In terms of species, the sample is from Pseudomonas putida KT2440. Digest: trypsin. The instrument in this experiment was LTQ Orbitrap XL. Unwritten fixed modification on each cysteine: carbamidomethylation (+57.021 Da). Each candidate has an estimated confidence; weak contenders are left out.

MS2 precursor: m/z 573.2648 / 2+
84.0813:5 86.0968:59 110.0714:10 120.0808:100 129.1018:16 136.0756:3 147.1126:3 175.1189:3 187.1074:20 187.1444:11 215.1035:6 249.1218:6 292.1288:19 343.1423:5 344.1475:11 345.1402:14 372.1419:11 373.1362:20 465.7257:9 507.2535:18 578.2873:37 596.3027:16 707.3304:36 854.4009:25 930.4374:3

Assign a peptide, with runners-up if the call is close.
SGFFEASGTSR
Confidence: confident, 99%

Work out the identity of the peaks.
| m/z | ion |
|---|---|
| 120.0808 | imm. F |
| 175.1189 | y1 |
| 292.1288 | b3 |
| 345.1402 | int EASG |
| 507.2535 | y5 |
| 578.2873 | y6 |
| 707.3304 | y7 |
| 854.4009 | y8 |